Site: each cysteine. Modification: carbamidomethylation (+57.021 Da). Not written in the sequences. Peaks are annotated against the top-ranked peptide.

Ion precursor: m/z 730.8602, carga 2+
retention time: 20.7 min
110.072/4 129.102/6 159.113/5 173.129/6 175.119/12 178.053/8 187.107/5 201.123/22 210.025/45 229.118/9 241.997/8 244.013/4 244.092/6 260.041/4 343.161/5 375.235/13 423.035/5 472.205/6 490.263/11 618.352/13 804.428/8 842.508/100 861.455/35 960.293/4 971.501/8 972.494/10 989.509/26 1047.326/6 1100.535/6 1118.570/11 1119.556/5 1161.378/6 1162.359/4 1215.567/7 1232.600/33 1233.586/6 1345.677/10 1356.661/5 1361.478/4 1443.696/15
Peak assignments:
m/z 175.12: y1 +R
m/z 375.24: y3 +TV
m/z 490.26: y4 +D
m/z 618.35: y5 +K
m/z 804.43: y6 +W
m/z 861.46: y7 +G
m/z 989.51: y8 +Q
m/z 1118.57: y9 +E
m/z 1232.60: y10 +N
m/z 1345.68: y11 +L
m/z 229.12: b2 +DL
m/z 343.16: b3 +N
m/z 472.21: b4 +E
m/z 971.50: y8-H2O
m/z 972.49: y8-NH3
m/z 1100.54: y9-H2O
m/z 1215.57: y10-NH3
m/z 201.12: a2
m/z 244.09: internal NE
Rank 1: DLNEQGWKDTVR
Conf.: near certain, 99%
Elemental formula: C62H97N19O22
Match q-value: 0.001
Taxon: Acanthamoeba castellanii
Termini: one end was not made by the enzyme

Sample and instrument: The specimen is from Acanthamoeba castellanii str. Neff. Proteomic identification of cyst wall proteins of Acanthamoeba castellanii from purified mature cyst walls. Biological replicates were digested in solution or in gel with trypsin or chymotrypsin and analysed by LC-MS/MS to identify lectin families. Cysts bead-beaten, cyst walls purified on Percoll gradient and membrane filtration, reduced, alkylated, trypsin or chymotrypsin digestion; C18 nanoUPLC, 2-40% ACN gradient 40 or 90 min, Q Exactive or Q Exactive HF, data-dependent. Experimental condition: strain: Neff; material: purified mature cyst walls. Proteins were subjected to digestion with trypsin.